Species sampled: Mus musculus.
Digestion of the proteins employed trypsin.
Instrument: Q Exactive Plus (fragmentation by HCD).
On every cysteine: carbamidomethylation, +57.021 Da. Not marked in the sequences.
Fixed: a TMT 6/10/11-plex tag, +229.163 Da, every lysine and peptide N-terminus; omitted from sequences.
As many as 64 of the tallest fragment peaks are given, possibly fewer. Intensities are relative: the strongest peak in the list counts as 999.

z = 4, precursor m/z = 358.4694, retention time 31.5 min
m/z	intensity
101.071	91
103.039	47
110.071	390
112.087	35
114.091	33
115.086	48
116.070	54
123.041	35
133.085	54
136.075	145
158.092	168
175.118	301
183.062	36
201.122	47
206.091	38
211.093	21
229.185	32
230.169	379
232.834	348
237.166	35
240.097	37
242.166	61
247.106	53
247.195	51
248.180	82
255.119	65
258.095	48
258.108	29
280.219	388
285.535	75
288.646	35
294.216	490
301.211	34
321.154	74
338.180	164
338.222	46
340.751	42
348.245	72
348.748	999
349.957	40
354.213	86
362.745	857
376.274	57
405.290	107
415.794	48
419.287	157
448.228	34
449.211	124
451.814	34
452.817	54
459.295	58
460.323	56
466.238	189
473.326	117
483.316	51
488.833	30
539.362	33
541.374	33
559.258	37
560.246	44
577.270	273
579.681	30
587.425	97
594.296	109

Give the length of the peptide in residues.
Peptide length = 7 residues.

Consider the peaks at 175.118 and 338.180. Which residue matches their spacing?
They sit 163.062 apart, and that matches tyrosine (Y) (residue mass 163.063).

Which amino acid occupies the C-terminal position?
Arginine (R)

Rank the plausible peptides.
KHLQQYR (confidence 99%)

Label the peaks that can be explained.
ion	m/z
y1	175.12
y2	338.18
y3	466.24
y4	594.30
b1	587.43
b1++	294.22
b2++	362.75
b2+++	242.17
b3++	419.29
b4++	483.32
y1-NH3	158.09
y2-NH3	321.15
y3-H2O	448.23
y3-NH3	449.21
y4-NH3	577.27
precursor-NH3++++	354.21
imm Q	101.07
imm H	110.07
imm R-NH3	112.09
imm Y	136.08
whole tag	230.17

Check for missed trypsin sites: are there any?
The count is 1, after K1.